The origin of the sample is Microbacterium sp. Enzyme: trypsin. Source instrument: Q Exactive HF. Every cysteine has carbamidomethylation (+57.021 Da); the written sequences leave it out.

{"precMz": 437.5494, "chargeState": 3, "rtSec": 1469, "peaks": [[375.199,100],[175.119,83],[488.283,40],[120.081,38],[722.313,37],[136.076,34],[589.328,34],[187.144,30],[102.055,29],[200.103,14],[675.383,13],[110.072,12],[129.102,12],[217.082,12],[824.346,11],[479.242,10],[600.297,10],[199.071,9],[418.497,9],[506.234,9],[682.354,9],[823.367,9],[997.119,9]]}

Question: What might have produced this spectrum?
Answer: GREYSETIAER (0.99)

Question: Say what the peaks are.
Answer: immonium E at 102.055, immonium Y at 136.076, y1 at 175.119, int(SE-18) at 199.071, int(SE) at 217.082, y3 at 375.199, y4 at 488.283, b4 at 506.234, y5 at 589.328, b6 at 722.313, b7 at 823.367